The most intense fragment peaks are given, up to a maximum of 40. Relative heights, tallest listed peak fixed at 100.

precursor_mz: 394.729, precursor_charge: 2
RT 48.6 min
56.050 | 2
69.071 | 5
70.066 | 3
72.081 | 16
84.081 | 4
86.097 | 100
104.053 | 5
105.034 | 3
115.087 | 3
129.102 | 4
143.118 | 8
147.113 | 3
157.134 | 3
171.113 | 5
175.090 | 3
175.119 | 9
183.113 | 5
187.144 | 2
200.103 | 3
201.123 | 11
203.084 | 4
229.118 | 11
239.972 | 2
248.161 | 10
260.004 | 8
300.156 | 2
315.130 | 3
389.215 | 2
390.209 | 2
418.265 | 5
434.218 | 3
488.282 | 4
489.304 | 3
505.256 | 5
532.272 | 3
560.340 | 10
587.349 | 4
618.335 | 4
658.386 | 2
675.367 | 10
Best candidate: IDAAGLTK
Est. probability: 99%
Mods: none
Calculated mass: 787.4440 Da
Neutral mass: 787.443 Da
Residues whose order the peaks leave open: G5-L6
Peak identities:
56.050 | 2 ?
69.071 | 5 ?
70.066 | 3 ?
72.081 | 16 ?
84.081 | 4 Imm-K-NH3
86.097 | 100 Imm-L/I
104.053 | 5 ?
105.034 | 3 ?
115.087 | 3 ?
129.102 | 4 y1-H2O+
143.118 | 8 internal GL-CO
147.113 | 3 y1+
157.134 | 3 ?
171.113 | 5 internal GL
175.090 | 3 ?
175.119 | 9 ?
183.113 | 5 ?
187.144 | 2 ?
200.103 | 3 internal AAG
201.123 | 11 a2+
203.084 | 4 ?
229.118 | 11 b2+
239.972 | 2 ?
248.161 | 10 y2+
260.004 | 8 ?
300.156 | 2 b3+
315.130 | 3 internal DAAG
389.215 | 2 ?
390.209 | 2 ?
418.265 | 5 y4+
434.218 | 3 ?
488.282 | 4 ?
489.304 | 3 y5+
505.256 | 5 ?
532.272 | 3 ?
560.340 | 10 y6+
587.349 | 4 ?
618.335 | 4 ?
658.386 | 2 ?
675.367 | 10 y7+

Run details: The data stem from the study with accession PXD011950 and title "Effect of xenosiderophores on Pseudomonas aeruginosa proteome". Sample organism: Pseudomonas aeruginosa PAO1. Experimental condition: strain: PAO1; material: cell lysate; medium: iron-starvation medium. Protease for the digest: trypsin. Which instrument? Q Exactive.